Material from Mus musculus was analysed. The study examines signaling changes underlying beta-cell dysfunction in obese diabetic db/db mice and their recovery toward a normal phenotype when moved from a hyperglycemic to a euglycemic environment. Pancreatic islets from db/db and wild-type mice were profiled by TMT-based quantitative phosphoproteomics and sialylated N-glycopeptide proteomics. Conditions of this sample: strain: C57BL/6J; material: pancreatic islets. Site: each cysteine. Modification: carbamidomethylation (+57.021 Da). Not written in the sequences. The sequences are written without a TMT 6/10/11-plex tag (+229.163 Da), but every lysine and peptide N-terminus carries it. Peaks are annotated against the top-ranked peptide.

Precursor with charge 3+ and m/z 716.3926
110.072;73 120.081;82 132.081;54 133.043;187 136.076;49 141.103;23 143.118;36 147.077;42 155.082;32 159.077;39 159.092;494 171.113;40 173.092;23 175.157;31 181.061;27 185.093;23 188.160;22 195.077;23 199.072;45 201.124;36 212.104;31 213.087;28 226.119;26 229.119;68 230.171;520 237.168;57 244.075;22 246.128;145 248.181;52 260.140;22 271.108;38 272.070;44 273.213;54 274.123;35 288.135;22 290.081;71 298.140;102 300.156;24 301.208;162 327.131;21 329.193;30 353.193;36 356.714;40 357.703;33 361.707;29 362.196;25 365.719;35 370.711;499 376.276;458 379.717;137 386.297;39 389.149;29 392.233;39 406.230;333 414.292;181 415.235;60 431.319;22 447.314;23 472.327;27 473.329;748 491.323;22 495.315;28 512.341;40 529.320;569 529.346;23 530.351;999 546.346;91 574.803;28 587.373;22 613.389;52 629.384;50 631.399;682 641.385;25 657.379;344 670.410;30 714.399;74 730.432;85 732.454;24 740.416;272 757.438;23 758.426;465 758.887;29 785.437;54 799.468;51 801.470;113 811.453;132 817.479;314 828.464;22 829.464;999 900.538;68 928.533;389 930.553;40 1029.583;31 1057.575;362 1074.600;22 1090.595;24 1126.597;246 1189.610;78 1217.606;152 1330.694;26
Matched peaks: 376.276 [y1 +K], 473.329 [y2 +P], 237.168 [y2++], 530.351 [y3 +G], 631.399 [y4 +T], 817.479 [y5 +W], 1090.595 [y7 +CI], 301.208 [b1 +A], 414.292 [b2 +I], 529.320 [b3 +N[Deamidated]], 657.379 [b4 +Q], 758.426 [b5 +T], 829.464 [b6 +A], 928.533 [b7 +V], 1057.575 [b8 +E], 1217.606 [b9 +C], 1330.694 [b10 +I], 512.341 [y3-H2O], 613.389 [y4-H2O], 799.468 [y5-H2O], 740.416 [b5-H2O], 811.453 [b6-H2O], 273.213 [a1], 386.297 [a2], 629.384 [a4], 730.432 [a5], 801.470 [a6], 900.538 [a7], 1029.583 [a8], 1189.610 [a9], 143.118 [internal-AV-CO], 155.082 [internal-GP], 159.077 [internal-TG], 171.113 [internal-AV], 173.092 [internal-TA], 201.124 [internal-IN[Deamidated]-CO], 229.119 [internal-IN[Deamidated]], 246.128 [internal-CI-CO], 260.140 [internal-WT-CO], 272.070 [internal-EC-H2O], 274.123 [internal-CI], 288.135 [internal-WT], 290.081 [internal-EC], 300.156 [internal-AVE], 389.149 [internal-VEC], 133.043 [imm(C(cam))], 159.092 [imm(W)], 230.171 [intact tag]
Likeliest peptide: AIN[Deamidated]QTAVECIWTGPK
Estimated confidence: 0.99
PTMs: deamidation on N3
Theoretical neutral mass: 2146.1498 Da
Cleavages seen: 14 of 14
Residues the ladder does not order: none